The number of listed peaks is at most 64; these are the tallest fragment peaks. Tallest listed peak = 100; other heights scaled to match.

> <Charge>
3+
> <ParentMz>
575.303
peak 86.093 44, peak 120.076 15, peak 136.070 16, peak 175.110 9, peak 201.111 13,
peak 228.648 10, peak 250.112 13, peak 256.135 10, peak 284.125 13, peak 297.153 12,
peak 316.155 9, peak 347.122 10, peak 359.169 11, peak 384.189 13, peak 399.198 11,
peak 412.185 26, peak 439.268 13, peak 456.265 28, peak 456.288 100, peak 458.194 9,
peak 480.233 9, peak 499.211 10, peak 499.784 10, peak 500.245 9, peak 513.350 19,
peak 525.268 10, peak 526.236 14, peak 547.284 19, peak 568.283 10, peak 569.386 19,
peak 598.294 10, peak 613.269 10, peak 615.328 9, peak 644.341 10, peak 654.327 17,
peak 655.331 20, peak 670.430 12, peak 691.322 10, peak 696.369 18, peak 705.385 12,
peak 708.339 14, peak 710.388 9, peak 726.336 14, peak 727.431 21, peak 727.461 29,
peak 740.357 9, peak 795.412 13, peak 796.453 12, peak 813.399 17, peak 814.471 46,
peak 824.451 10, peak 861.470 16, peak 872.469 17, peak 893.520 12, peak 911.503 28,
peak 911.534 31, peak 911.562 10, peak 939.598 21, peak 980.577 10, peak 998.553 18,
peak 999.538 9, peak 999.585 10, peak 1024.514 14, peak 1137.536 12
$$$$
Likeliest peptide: ISNPWQSPSGTLPALR, secure
PTMs: none
Formula: C77H122N22O23
Matched intensity: 40%
Organism: Homo sapiens
Precursor neutral mass: 1722.887 Da
Fragment annotation: 456.288 (y4+), 228.648 (y4++), 569.386 (y5+), 670.430 (y6+), 814.471 (y8+), 911.534 (y9+), 456.265 (y9++), 998.553 (y10+), 499.784 (y10++), 705.385 (y13++), 598.294 (b5+), 813.399 (b7+), 439.268 (y4-NH3+), 796.453 (y8-H2O+), 893.520 (y9-H2O+), 696.369 (y13-H2O++), 297.153 (b3-H2O+), 708.339 (b6-H2O+), 1137.536 (b11-H2O+), 526.236 (int. NPWQ)

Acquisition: Derived from Homo sapiens. Digestion protease: trypsin. Instrument of acquisition: TripleTOF 5600.